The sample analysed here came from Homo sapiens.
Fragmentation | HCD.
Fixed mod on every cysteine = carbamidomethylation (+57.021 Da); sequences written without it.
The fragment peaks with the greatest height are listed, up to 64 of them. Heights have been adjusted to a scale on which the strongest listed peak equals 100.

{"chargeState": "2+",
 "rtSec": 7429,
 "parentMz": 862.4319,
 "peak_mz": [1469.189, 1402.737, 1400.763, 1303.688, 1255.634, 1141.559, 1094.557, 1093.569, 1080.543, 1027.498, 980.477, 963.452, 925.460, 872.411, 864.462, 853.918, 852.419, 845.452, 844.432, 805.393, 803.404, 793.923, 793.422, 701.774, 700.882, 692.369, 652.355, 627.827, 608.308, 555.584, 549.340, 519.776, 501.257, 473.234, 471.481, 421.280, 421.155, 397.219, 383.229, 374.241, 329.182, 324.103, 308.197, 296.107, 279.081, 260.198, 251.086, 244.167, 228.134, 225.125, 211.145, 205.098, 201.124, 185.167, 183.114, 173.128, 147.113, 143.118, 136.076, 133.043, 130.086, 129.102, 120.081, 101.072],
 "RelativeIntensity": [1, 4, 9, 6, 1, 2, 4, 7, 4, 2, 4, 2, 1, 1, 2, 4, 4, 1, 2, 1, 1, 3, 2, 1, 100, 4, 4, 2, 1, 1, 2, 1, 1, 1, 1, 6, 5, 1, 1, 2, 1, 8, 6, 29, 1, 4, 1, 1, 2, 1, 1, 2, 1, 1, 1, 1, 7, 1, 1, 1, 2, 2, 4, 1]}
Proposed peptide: CYPPIIQSGGNYNLK
Est. probability: 99%
Calculated mass: 1722.8399 Da
Bond coverage: 8 of 14
Source protein: FACT complex subunit SPT16 (SUPT16H, Q9Y5B9)
Order taken from the database: C1-Y2, P4-I5, S8-Y12
Ion assignments:
mz,ion
700.882,y13++
296.107,a2
1400.763,y13
324.103,b2
147.113,y1
1093.569,y10
1303.688,y12
308.197,internal PPI
421.280,internal PPII
421.155,b3
652.355,y12++
852.419,y8
980.477,y9
853.918,prec-NH3++
692.369,y13-NH3++
260.198,y2
129.102,y1-H2O
228.134,internal NL
374.241,y3
130.086,y1-NH3
963.452,y9-NH3
549.340,internal PPIIQ
136.076,Imm-Y
101.072,Imm-Q
329.182,internal IQS
211.145,internal PI
133.043,a1